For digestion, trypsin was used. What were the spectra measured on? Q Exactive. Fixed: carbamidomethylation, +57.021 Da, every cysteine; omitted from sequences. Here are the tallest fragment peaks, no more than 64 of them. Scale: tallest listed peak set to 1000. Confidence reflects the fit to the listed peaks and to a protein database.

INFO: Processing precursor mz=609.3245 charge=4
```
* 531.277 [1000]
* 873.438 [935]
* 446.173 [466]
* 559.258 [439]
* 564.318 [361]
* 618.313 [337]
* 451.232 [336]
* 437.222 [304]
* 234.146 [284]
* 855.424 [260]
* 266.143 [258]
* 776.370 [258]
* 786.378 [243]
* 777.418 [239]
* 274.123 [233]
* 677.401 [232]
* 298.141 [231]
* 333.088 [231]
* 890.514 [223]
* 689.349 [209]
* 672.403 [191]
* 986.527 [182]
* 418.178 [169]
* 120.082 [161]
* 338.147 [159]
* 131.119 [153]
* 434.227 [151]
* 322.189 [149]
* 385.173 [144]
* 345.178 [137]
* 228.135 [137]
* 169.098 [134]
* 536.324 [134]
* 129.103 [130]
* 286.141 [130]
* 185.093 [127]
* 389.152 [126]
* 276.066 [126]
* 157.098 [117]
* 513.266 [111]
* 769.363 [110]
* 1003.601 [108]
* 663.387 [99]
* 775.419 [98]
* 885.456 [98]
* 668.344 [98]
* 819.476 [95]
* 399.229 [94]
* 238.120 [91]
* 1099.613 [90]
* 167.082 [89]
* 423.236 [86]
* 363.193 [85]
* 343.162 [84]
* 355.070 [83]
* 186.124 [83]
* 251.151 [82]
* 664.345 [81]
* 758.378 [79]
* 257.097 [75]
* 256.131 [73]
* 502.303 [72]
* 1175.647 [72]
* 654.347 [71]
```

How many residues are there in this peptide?
The peptide has 23 residues.

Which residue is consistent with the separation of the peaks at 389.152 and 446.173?
Peak-to-peak difference 57.021; matches glycine (G), residue mass 57.021.

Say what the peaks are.
| m/z | ion |
|---|---|
| 129.103 | y1-H2O |
| 157.098 | internal PS-CO |
| 167.082 | internal PS-H2O |
| 169.098 | internal PA |
| 185.093 | internal PS |
| 228.135 | internal LN |
| 234.146 | y2 |
| 238.120 | internal PSA-H2O |
| 251.151 | internal HL |
| 256.131 | internal PSA |
| 266.143 | y5 2+ |
| 274.123 | b2 |
| 276.066 | internal CD |
| 286.141 | internal DGI |
| 298.141 | internal PAE |
| 322.189 | internal AHL |
| 333.088 | internal CDG |
| 338.147 | internal EAH |
| 343.162 | internal PSAS |
| 345.178 | y7 2+ |
| 363.193 | y3 |
| 385.173 | internal SPAE |
| 389.152 | b3 |
| 399.229 | internal DGIL |
| 418.178 | a4 |
| 434.227 | y4 |
| 437.222 | y9 2+ |
| 446.173 | b4 |
| 451.232 | internal LEAH |
| 513.266 | y5-H2O |
| 531.277 | y5 |
| 559.258 | b5 |
| 618.313 | y6 |
| 654.347 | y13 2+ |
| 668.344 | b12 2+ |
| 689.349 | y7 |
| 758.378 | y8-H2O |
| 769.363 | b7-NH3 |
| 775.419 | y15 2+ |
| 786.378 | b7 |
| 855.424 | y9-H2O |
| 873.438 | y9 |
| 885.456 | b8 |
| 986.527 | y10 |
| 1099.613 | y11 |

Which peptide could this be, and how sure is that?
ICDGILNVLEAHLIPSASPAESK
P(correct): 99%

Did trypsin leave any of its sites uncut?
There are none.

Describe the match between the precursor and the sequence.
Theoretical m/z = 609.3216, thus error = +4.7 ppm.